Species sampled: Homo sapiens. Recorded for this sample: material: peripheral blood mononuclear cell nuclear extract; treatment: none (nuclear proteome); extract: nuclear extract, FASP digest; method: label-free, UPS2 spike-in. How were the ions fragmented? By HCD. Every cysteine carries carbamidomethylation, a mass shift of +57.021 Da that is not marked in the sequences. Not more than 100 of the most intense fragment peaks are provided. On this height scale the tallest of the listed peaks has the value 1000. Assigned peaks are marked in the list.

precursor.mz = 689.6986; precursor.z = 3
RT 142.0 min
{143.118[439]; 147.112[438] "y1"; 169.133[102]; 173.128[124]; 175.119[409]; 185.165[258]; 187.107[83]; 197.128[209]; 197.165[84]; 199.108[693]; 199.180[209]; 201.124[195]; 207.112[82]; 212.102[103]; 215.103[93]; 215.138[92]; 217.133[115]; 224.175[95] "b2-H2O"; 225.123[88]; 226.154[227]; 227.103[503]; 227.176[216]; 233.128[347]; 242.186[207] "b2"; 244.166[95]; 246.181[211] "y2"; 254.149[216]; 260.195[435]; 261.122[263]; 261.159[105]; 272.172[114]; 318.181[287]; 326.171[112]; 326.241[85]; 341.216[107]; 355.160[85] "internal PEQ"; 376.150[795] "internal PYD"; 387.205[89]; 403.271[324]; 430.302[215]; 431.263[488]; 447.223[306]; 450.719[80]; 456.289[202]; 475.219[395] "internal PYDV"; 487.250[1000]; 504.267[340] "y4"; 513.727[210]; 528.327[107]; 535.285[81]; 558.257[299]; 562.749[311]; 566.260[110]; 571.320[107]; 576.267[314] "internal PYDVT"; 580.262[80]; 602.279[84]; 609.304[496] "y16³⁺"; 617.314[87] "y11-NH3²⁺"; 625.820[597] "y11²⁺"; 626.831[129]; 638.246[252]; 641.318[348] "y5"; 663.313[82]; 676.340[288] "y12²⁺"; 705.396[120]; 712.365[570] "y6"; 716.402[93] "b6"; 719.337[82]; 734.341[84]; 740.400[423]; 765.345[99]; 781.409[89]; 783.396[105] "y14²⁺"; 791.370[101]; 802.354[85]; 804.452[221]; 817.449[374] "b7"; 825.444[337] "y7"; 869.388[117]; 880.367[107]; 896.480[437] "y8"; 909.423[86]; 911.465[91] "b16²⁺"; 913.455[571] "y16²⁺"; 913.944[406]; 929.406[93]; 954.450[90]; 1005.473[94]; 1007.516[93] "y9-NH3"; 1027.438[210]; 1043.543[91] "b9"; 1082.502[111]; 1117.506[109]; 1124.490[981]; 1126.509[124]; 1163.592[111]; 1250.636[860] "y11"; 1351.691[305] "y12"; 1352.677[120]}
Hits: {"KLPYDVTPEQALAHEEVK": "high"}
Modifications: none | Theoretical neutral mass: 2066.0684 Da | Precursor mass error: +2.7 ppm | Cleavages seen: 12 of 17 | Protein: Ras GTPase-activating-like protein IQGAP1 (IQGAP1, P46940) | Residues: 1111-1128